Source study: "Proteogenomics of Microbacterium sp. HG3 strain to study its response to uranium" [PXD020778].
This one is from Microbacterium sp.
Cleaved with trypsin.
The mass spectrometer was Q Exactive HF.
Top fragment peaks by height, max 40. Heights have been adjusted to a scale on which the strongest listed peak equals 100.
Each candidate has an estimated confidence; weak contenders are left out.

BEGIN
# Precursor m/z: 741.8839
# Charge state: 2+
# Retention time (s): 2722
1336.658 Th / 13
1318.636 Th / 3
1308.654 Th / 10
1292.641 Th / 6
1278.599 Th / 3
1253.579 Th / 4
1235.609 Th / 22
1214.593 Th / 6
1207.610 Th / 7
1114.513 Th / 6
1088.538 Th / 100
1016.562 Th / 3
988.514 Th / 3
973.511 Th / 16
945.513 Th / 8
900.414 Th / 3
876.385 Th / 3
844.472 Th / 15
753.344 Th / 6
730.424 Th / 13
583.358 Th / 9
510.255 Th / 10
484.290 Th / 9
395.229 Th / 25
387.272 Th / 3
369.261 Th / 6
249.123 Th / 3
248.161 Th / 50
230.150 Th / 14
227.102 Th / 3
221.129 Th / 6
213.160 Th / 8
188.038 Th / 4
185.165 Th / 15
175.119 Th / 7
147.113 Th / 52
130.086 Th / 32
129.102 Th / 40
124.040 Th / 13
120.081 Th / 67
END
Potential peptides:
* IVRDVFNEDFTK: 99%
Mods: none
Precursor mass error: +1.2 ppm
Explained intensity: 91%
Bonds covered: 10 of 11
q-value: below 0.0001
Fragment assignments:
120.081: immonium F
129.102: y1-H2O
130.086: y1-NH3
147.113: y1
185.165: a2
213.160: b2
221.129: int. FT-CO
230.150: y2-H2O
248.161: y2
249.123: int. FT
369.261: b3
395.229: y3
484.290: b4
510.255: y4
583.358: b5
730.424: b6
753.344: y6
844.472: b7
900.414: y7
945.513: a8
973.511: b8
1088.538: b9
1114.513: y9
1207.610: a10
1235.609: b10
1253.579: y10-NH3
1308.654: a11
1318.636: b11-H2O
1336.658: b11